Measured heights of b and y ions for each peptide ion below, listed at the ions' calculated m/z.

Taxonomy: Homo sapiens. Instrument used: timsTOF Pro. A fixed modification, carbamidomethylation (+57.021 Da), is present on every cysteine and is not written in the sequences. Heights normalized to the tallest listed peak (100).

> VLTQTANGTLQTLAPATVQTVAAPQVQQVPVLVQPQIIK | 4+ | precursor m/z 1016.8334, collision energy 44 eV
567.87 (100) [y10++]
614.35 (98) [b6]
1134.72 (81) [y10]
726.45 (70) [y6]
938.60 (67) [y8]
907.55 (66) [y16++]
501.34 (64) [y4]
859.02 (64) [y15++]
825.52 (60) [y7]
943.07 (57) [y17++]
469.81 (56) [y8++]
617.40 (55) [y11++]
1326.78 (50) [y25++]
1418.84 (47) [y27++]
886.46 (47) [b9]
728.39 (44) [b7]
598.39 (43) [y5]
999.55 (36) [b10]
543.31 (34) [b5]
1412.77 (34) [b14]
785.42 (32) [b8]
1142.67 (29) [y21++]
1127.61 (27) [b11]
1233.79 (18) [y11]
1489.91 (18) [y13]
1361.85 (16) [y12]
978.59 (8) [y18++]
1640.46 (8) [y31++]

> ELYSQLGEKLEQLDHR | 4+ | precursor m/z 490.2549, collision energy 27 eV
776.91 (100) [y13++]
540.29 (70) [y4]
669.36 (68) [y11++]
584.31 (61) [y9++]
519.79 (52) [y8++]
797.39 (50) [y6]
612.82 (44) [y10++]
910.47 (42) [y7]
668.35 (39) [y5]
312.18 (39) [y2]
1224.63 (27) [y10]
427.20 (22) [y3]
1038.57 (8) [y8]

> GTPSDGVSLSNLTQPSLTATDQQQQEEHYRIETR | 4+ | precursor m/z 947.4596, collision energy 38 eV
980.96 (100) [y15++]
1215.59 (89) [y20++]
744.86 (70) [y11++]
1067.00 (68) [y17++]
614.28 (67) [b7]
458.19 (65) [b5]
343.16 (61) [b4]
930.44 (61) [y14++]
1330.14 (49) [y22++]
1123.54 (47) [y18++]
814.39 (44) [b9]
701.31 (43) [b8]
1016.48 (41) [y16++]
1357.66 (35) [b14]
808.89 (32) [y12++]
1015.47 (32) [b11]
1128.55 (29) [b12]
1279.62 (27) [y21++]
901.43 (24) [b10]
1229.60 (17) [b13]

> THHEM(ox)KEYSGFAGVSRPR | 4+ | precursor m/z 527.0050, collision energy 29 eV
663.33 (100) [y12++]
517.28 (88) [y10++]
371.72 (78) [y7++]
239.11 (74) [b2]
445.25 (68) [y8++]
515.30 (55) [y4]
598.81 (55) [y11++]
671.39 (40) [y6]
473.76 (39) [y9++]
865.42 (38) [y15++]
505.22 (30) [b4]
455.20 (13) [b7++]

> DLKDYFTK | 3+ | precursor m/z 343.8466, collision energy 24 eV
673.32 (100) [y5]
635.30 (58) [b5]
357.21 (39) [b3]
472.24 (34) [b4]
395.23 (33) [y3]
801.41 (18) [y6]

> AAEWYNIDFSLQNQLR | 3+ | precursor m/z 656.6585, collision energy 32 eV
658.36 (100) [y5]
530.30 (78) [y4]
771.45 (58) [y6]
503.28 (53) [y8++]
735.31 (50) [b6]
272.12 (49) [b3]
416.26 (49) [y3]
848.39 (45) [b7]
621.27 (43) [b5]
963.42 (40) [b8]
858.48 (37) [y7]
1120.57 (30) [y9]
1233.66 (27) [y10]
458.20 (25) [b4]
288.20 (17) [y2]
1005.55 (13) [y8]

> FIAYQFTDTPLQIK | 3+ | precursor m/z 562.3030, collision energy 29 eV
501.34 (100) [y4]
598.39 (83) [y5]
350.22 (79) [y6++]
495.26 (71) [b4]
699.44 (60) [y6]
814.47 (58) [y7]
261.16 (57) [b2]
1062.58 (46) [y9]
623.32 (43) [b5]
332.20 (43) [b3]
915.51 (43) [y8]
299.70 (23) [y5++]
770.39 (20) [b6]

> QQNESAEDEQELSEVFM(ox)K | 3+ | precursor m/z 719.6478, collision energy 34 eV
902.35 (100) [b8]
563.78 (77) [y9++]
756.36 (56) [y6]
540.29 (46) [y4]
587.24 (46) [b5]
500.21 (42) [b4]
294.15 (39) [y2]
441.22 (39) [y3]
998.49 (37) [y8]
1126.54 (34) [y9]
1159.45 (30) [b10]
1031.39 (26) [b9]
787.32 (25) [b7]
1255.59 (23) [y10]
658.28 (22) [b6]
669.33 (10) [y5]
869.44 (7) [y7]
435.23 (5) [y7++]

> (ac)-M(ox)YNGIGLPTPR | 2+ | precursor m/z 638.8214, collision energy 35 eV
640.38 (100) [y6]
1087.59 (88) [y10]
810.48 (73) [y8]
272.17 (67) [y2]
524.18 (59) [b4]
924.53 (59) [y9]
470.27 (57) [y4]
583.36 (47) [y5]

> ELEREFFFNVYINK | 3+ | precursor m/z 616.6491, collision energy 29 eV
804.39 (100) [b6]
449.25 (86) [y7++]
636.37 (79) [y5]
596.31 (69) [y9++]
750.41 (68) [y6]
1098.53 (67) [b8]
537.30 (61) [y4]
374.24 (57) [y3]
951.46 (46) [b7]
897.48 (33) [y7]

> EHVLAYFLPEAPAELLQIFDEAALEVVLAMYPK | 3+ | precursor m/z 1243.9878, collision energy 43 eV
1018.05 (100) [b18++]
821.46 (78) [y7]
366.18 (77) [b3]
719.87 (75) [b13++]
840.94 (70) [b15++]
860.43 (60) [b7]
635.83 (59) [b11++]
920.53 (53) [y8]
538.27 (45) [y4]
407.23 (44) [y3]
609.31 (40) [y5]
1270.65 (38) [b11]
1162.65 (35) [y10]
784.39 (35) [b14++]
973.51 (28) [b8]
1049.57 (22) [y9]